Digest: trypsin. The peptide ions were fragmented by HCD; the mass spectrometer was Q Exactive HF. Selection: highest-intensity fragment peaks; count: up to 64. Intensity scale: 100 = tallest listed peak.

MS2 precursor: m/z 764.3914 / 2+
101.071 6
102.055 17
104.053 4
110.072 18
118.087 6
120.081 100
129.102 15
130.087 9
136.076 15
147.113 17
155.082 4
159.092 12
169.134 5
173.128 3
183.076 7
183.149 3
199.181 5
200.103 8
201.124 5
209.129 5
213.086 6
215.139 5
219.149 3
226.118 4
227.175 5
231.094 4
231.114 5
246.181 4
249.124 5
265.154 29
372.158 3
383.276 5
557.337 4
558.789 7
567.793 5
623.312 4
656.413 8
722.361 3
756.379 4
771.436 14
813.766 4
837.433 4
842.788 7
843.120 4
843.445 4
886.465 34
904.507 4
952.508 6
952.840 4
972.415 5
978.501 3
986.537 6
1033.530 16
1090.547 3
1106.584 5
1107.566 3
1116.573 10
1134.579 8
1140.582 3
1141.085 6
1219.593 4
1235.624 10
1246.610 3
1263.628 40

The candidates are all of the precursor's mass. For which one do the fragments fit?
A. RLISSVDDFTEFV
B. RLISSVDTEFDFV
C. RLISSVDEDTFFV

Select A (RLISSVDDFTEFV). The b and y ion matches total 11 for A, 7 for B and 9 for C.

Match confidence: 0.99
Labelled peaks: 102.055 (imm E); 118.087 (y(1)); 120.081 (imm F); 173.128 (internal IS-CO); 199.181 (internal LI-CO); 201.124 (internal IS); 227.175 (internal LI); 231.114 (internal FT-H2O); 249.124 (internal FT); 265.154 (y(2)); 383.276 (b(3)); 557.337 (b(5)); 558.789 (b(10)-H2O++); 567.793 (b(10)++); 623.312 (b(11)-H2O++); 656.413 (b(6)); 771.436 (b(7)); 886.465 (b(8)); 1033.530 (b(9)); 1106.584 (a(10)); 1116.573 (b(10)-H2O); 1134.579 (b(10)); 1235.624 (a(11)); 1263.628 (b(11))